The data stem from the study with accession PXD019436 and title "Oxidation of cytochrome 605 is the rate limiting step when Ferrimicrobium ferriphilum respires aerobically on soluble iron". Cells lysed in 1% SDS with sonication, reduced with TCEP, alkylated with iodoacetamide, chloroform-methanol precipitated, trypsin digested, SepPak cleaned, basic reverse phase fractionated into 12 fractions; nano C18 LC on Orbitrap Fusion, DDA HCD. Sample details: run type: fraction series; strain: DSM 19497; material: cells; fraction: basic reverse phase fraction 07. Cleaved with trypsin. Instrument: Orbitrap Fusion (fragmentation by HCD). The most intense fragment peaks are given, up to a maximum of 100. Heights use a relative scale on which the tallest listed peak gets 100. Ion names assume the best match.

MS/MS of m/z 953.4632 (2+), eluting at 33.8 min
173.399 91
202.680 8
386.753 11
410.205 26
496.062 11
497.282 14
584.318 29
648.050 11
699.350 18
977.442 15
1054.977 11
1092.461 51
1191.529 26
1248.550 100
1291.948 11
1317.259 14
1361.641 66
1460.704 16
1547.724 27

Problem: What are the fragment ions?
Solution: 497.282 -> y5 | 584.318 -> y6 +S | 699.350 -> y7 +D | 977.442 -> y9 +YD | 1092.461 -> y10 +D | 1191.529 -> y11 +V | 1248.550 -> y12 +G | 1361.641 -> y13 +L | 1460.704 -> y14 +V | 1547.724 -> y15 +S

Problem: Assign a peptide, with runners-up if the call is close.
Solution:
- GTTVSVLGVDYDDSPGPAR 0.99

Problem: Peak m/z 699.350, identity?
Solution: That's y7 at m/z 699.350, in other words the last 7 residues (DSPGPAR), charge 1+.

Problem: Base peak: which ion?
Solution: m/z 1248.550, ion y12, the last 12 residues (GVDYDDSPGPAR), charge 1+.

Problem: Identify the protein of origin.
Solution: Thiol:disulfide interchange protein CycY (cycY, A0A0D8FTV3), residues 101 to 119.